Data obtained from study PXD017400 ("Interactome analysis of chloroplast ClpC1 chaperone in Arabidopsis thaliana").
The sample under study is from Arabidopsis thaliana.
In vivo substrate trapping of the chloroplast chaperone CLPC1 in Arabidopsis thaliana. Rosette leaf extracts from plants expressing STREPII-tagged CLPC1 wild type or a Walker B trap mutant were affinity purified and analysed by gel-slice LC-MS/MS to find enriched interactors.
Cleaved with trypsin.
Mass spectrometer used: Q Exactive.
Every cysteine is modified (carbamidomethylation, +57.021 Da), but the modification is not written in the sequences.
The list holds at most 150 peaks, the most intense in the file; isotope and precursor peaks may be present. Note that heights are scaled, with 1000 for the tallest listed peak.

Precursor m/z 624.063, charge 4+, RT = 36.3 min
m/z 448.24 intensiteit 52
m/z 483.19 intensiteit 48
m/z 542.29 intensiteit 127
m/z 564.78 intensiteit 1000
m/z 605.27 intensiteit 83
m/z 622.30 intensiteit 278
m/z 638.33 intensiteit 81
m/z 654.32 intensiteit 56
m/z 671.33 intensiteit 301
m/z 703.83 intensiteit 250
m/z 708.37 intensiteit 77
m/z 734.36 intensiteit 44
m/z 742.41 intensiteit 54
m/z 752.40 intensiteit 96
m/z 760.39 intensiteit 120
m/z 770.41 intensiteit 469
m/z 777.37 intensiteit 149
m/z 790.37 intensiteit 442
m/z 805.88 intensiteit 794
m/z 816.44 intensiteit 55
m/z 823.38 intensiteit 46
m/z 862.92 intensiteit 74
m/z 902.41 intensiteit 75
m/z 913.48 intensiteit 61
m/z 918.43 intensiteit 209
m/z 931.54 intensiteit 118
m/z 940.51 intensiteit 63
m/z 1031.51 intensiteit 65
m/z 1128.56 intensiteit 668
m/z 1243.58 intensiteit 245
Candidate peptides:
* DGKQIEVLGFYDPLQGKEDADR | secure
PTMs: none
Formula: C109H169N29O38
Explained intensity: 86%
Bond coverage: 11 of 21
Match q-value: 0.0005
Neutral mass: 2492.223 Da
Marked peaks: 564.78 (y10++); 805.88 (y14++); 1128.56 (y10); 770.41 (b7); 790.37 (y7); 671.33 (b6); 622.30 (y11++); 703.83 (y12++); 1243.58 (y11); 918.43 (y8); 777.37 (y13++); 542.29 (b5); 752.40 (b7-H2O); 1031.51 (y9); 940.51 (b9); 654.32 (b6-NH3); 742.41 (a7); 483.19 (internal-GFYD)